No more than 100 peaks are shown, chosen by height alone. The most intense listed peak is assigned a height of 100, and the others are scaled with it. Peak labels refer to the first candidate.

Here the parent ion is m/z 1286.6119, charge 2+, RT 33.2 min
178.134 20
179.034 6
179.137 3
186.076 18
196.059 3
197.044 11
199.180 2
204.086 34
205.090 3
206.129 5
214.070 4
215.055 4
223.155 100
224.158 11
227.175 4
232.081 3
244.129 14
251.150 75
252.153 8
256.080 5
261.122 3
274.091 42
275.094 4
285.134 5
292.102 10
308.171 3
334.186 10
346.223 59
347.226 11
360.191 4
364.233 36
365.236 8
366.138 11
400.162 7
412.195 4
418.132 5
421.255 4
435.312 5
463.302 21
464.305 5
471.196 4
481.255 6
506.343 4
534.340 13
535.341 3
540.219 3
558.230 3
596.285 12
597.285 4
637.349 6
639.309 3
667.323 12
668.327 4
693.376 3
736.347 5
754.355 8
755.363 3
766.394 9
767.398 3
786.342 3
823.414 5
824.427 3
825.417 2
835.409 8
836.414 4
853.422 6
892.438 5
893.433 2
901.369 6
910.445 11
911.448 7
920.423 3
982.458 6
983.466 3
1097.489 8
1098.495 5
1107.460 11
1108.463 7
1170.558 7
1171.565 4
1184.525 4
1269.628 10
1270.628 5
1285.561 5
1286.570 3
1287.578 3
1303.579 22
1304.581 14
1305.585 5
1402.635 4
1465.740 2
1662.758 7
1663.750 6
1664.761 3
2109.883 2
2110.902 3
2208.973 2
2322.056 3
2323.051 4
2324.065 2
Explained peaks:
1107.460	y10
1303.579	y12
1402.635	y13
1662.758	y15
2208.973	y21
2322.056	y22
251.150	b2
364.233	b3
463.302	b4
534.340	b5
637.349	b6
766.394	b7
823.414	b8
910.445	b9
1170.558	b11
1269.628	b12
1465.740	b14
346.223	b3-H2O
892.438	b9-H2O
223.155	a2
506.343	a5
199.180	int II-CO
227.175	int II
261.122	int PY
285.134	int HF
334.186	int PVH
360.191	int PYV
400.162	int HFD
471.196	int HFDA
481.255	int PVHF
596.285	int PVHFD
667.323	int PVHFDA
224.158	a2 M+1
252.153	b2 M+1
347.226	b3-H2O M+1
365.236	b3 M+1
464.305	b4 M+1
535.341	b5 M+1
597.285	int PVHFD M+1
668.327	int PVHFDA M+1
767.398	b7 M+1
893.433	b9-H2O M+1
911.448	b9 M+1
1108.463	y10 M+1
1171.565	b11 M+1
1270.628	b12 M+1
1304.581	y12 M+1
1305.585	y12 M+2
1663.750	y15 M+1
1664.761	y15 M+2
2323.051	y22 M+1
2324.065	y22 M+2
Shortlist:
  HIIVACEGSPYVPVHFDASVEDST | 90%
PTMs: none | Molecular formula: C114H170N28O38S | Mass error: +5.5 ppm | Intensity explained: 65% | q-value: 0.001 | Organism: Homo sapiens | Neutral mass: 2571.209 Da | Order taken from the database: H1-I2, P10-Y11, P13-V14, H15-T24

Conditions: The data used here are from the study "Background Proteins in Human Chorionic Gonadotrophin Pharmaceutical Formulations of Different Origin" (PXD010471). Taxon: Homo sapiens. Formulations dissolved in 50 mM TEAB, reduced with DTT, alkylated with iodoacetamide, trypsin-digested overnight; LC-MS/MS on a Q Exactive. Proteins were proteolysed with trypsin. The instrument in this experiment was Q Exactive; ions were fragmented by HCD.